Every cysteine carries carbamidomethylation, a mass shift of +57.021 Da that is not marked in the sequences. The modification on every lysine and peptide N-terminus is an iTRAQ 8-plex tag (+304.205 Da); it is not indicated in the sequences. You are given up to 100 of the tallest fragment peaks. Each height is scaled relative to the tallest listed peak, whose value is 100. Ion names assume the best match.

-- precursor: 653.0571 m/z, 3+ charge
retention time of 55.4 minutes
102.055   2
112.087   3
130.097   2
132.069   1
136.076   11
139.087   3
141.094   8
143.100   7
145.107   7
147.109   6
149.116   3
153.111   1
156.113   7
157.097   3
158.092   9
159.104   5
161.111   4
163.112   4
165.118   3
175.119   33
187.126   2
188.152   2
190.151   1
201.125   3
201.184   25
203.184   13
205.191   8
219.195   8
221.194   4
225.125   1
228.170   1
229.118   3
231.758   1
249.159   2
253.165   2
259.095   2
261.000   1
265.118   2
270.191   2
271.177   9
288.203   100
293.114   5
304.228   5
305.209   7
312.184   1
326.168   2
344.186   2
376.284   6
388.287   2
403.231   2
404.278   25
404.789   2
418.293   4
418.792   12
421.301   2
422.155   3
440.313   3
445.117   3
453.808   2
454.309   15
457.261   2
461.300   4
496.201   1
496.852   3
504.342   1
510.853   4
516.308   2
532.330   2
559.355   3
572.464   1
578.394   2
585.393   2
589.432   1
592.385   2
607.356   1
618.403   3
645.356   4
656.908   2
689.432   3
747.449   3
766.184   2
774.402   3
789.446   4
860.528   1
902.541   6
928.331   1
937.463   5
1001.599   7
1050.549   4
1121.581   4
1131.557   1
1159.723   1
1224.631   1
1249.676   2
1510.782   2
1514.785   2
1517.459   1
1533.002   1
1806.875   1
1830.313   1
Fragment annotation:
- 175.119: y1
- 288.203: y2
- 403.231: y3
- 516.308: y4
- 645.356: y5
- 774.402: y6
- 937.463: y7
- 1050.549: y8
- 1121.581: y9
- 404.278: b1
- 418.792: b2^2
- 454.309: b3^2
- 510.853: b4^2
- 592.385: b5^2
- 656.908: b6^2
- 158.092: y1-NH3
- 270.191: y2-H2O
- 271.177: y2-NH3
- 376.284: a1
- 201.125: internal LD-CO
- 229.118: internal LD
- 259.095: internal EE
- 265.118: internal YE-CO
- 293.114: internal YE
- 422.155: internal YEE
- 504.342: internal KA
- 102.055: Imm-E
- 112.087: Imm-R-NH3
- 136.076: Imm-Y
- 305.209: cleaved tag
Candidate sequences:
1. VKALYEELDLR	near certain, 99%
Modified residues: only the fixed ones; Chemical formula: C75[13C]14H149N21[15N]2O25; Explained intensity: 56%; Bond coverage: 10 of 10; Precursor neutral mass: 1956.149 Da; Residues the ladder does not order: none
Another precursor seems to contribute: VLTEIIASR, 2+, precursor 653.41. Ions: y5 559.355, b3 618.403, b4 747.449, y7 789.446, b5 860.528, y8 902.541

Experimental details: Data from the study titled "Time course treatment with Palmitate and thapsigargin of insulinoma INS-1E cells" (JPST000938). The specimen is from Rattus rattus. Experimental condition: material: INS-1E insulinoma cells; strain: INS-1E. Proteins were digested with trypsin. Fragment spectra were generated by HCD and measured on LTQ Orbitrap Velos.